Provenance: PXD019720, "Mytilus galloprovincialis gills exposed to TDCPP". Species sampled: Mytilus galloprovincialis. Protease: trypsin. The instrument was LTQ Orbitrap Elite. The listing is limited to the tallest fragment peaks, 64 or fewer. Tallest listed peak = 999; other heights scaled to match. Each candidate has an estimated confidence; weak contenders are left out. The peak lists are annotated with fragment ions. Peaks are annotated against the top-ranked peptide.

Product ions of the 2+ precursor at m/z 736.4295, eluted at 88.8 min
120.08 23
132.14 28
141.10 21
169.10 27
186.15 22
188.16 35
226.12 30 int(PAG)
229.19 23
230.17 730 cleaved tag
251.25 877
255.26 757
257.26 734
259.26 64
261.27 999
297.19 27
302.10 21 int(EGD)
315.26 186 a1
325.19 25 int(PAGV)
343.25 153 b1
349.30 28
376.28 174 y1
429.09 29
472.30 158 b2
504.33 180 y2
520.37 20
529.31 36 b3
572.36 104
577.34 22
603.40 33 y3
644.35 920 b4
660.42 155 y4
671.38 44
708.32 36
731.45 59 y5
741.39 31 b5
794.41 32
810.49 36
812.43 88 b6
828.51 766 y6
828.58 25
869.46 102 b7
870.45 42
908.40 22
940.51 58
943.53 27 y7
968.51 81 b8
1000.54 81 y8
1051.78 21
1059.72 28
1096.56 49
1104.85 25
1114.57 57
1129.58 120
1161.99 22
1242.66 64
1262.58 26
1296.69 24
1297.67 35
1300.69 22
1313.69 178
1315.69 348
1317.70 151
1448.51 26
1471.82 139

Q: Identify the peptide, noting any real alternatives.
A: [TMT6plex]-IEGDPAGVQK[TMT6plex]
Conf.: confident